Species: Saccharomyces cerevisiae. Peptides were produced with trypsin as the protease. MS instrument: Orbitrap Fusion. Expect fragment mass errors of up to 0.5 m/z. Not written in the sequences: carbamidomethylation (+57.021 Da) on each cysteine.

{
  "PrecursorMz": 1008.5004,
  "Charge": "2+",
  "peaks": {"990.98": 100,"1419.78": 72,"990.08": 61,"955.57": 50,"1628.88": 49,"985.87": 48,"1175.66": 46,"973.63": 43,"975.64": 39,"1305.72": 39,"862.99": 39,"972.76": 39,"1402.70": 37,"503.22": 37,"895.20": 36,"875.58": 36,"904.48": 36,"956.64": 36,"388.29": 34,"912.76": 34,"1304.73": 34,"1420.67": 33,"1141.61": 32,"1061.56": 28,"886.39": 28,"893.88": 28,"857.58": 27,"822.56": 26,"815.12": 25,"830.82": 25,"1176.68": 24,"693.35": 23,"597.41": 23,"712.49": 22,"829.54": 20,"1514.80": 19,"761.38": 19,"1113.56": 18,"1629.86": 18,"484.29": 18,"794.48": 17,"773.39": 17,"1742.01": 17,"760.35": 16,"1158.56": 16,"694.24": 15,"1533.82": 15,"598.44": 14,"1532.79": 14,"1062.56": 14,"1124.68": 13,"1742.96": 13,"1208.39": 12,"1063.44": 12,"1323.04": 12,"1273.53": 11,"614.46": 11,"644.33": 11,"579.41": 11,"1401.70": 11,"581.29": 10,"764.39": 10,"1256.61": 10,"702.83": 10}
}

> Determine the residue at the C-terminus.
Lysine, i.e. K.

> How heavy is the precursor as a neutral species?
Result 2014.986 Da; calc: (m/z − 1.00728) × 2.

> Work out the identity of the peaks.
388.29	y(3)
503.22	y(4)
875.58	y(7)
1061.56	y(8)
1175.66	y(9)
1304.73	y(10)
1419.78	y(11)
1532.79	y(12)
484.29	b(4)
597.41	b(5)
712.49	b(6)
955.57	b(8)
1141.61	b(9)
1256.61	b(10)
1628.88	b(13)
815.12	b(13)++
1742.01	b(14)
614.46	y(5)-H2O
857.58	y(7)-H2O
1158.56	y(9)-NH3
1401.70	y(11)-H2O
1402.70	y(11)-NH3
1514.80	y(12)-H2O
579.41	b(5)-H2O
1124.68	b(9)-NH3
956.64	b(8) iso1
1062.56	y(8) iso1
1176.68	y(9) iso1
1420.67	y(11) iso1
1533.82	y(12) iso1
1629.86	b(13) iso1
1742.96	b(14) iso1

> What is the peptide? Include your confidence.
ILEQIDENWS[Formyl]KEDLQK [90%]

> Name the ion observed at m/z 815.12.
The peak at m/z 815.12 is b(13)++: the first 13 residues (ILEQIDENWSKED), charge 2+.

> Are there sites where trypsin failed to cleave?
The chain stayed uncut after K11, which makes 1.